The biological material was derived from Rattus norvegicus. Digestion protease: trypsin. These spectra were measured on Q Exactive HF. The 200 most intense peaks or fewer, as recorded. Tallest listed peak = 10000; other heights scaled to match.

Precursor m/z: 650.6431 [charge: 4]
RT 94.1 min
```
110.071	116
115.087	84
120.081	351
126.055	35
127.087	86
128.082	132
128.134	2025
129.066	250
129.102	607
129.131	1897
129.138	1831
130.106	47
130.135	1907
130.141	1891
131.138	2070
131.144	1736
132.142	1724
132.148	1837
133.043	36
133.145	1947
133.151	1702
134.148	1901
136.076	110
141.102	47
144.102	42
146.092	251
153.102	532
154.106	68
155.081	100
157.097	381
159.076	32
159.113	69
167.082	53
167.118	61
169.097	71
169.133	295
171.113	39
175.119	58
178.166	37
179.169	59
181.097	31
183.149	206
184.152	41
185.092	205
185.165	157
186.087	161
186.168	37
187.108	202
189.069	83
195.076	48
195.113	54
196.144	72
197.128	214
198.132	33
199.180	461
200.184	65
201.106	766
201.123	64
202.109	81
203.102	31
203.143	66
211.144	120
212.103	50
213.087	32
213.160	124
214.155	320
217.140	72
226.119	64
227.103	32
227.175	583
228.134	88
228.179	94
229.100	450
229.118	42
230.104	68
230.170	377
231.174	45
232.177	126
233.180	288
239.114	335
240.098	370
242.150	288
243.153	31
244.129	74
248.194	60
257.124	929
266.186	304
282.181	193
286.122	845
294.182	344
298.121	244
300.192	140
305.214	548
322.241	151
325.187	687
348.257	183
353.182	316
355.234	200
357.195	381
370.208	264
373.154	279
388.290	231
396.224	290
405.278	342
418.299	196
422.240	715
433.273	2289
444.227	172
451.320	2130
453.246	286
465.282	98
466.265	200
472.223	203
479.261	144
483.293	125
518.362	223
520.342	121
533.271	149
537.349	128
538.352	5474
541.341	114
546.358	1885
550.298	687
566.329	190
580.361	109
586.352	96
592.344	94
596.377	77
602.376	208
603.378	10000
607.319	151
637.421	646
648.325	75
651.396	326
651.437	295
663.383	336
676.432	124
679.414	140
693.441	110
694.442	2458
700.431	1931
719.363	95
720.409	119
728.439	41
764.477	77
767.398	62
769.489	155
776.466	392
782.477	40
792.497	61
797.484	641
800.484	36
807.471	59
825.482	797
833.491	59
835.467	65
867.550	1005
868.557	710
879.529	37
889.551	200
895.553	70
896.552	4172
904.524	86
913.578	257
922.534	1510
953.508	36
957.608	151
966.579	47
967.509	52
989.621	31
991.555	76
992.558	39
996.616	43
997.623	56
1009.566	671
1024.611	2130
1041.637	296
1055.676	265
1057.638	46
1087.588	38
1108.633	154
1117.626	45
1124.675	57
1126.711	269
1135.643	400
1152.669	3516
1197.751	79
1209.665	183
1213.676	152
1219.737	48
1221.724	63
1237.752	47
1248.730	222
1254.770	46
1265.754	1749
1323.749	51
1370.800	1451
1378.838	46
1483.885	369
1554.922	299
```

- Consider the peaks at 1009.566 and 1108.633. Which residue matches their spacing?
  The peaks are 99.067 apart, matching valine (V) with residue mass 99.068.

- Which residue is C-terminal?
  Lysine, written K.

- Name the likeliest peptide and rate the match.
  (+304.21)-QLGPPVQQIILVSPMGVSK(+304.21)
Posterior probability: 0.99

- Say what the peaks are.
  int(GP-CO) at 127.09, reporter at 128.13, int(GV-CO) at 129.10, reporter at 129.13, reporter at 129.14, int(GV-CO) iso1 at 130.11, reporter at 130.14, reporter at 130.14, reporter at 131.14, reporter at 131.14, reporter at 132.14, reporter at 132.15, reporter at 133.15, reporter at 133.15, reporter at 134.15, int(GP) at 155.08, int(GV) at 157.10, int(VS-CO) at 159.11, int(SP-H2O) at 167.08, int(PP-CO) at 167.12, int(VS-H2O) at 169.10, int(PV-CO) at 169.13, int(LG) at 171.11, int(SP) at 185.09, int(LV-CO) at 185.17, int(LV-CO) iso1 at 186.17, int(VS) at 187.11, int(MG) at 189.07, int(PP) at 195.11, int(PV) at 197.13, int(PV) iso1 at 198.13, int(II-CO) at 199.18, int(II-CO) iso1 at 200.18, int(PM-CO) at 201.11, int(PM-CO) iso1 at 202.11, int(LV) at 213.16, int(QI-CO) at 214.16, int(GVS-H2O) at 226.12, int(II) at 227.18, int(VQ) at 228.13, int(II) iso1 at 228.18, int(PM) at 229.10, int(PM) iso1 at 230.10, int(QI) at 242.15, int(QI) iso1 at 243.15, int(GVS) at 244.13, int(QQ) at 257.12, int(LVS-H2O) at 282.18, int(PMG) at 286.12, int(PPV) at 294.18, int(LVS) at 300.19, tag ion at 305.21, int(PVQ) at 325.19, int(QII) at 355.23, int(QQI) at 370.21, int(SPMG) at 373.15, a1 at 405.28, int(PPVQ) at 422.24, b1 at 433.27, y1 at 451.32, int(PVQQ) at 453.25, int(PMGVS) at 472.22, int(QQII) at 483.29, a2 at 518.36, y2-H2O at 520.34, y2 at 538.35, b2 at 546.36, int(PPVQQ) at 550.30, int(PVQQI) at 566.33, b3-NH3 at 586.35, b3 at 603.38, y3 at 637.42, int(PPVQQI) at 663.38, y4-H2O at 676.43, int(PVQQII) at 679.41, y4 at 694.44, b4 at 700.43, a5 at 769.49, b5 at 797.48, y5-H2O at 807.47, y5 at 825.48, a6 at 868.56, b6-NH3 at 879.53, b6 at 896.55, y6-H2O at 904.52, y6 at 922.53, y7-H2O at 991.56, y7-H2O iso1 at 992.56, a7 at 996.62, y7 at 1009.57, b7 at 1024.61, y8 at 1108.63, a8 at 1124.68, b8-NH3 at 1135.64, b8 at 1152.67, y9 at 1221.72, a9 at 1237.75, b9-NH3 at 1248.73, b9 at 1265.75, b10 at 1378.84

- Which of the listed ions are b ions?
  b1, b2, b3, b4, b5, b6, b7, b8, b9 and b10.

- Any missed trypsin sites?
  Zero.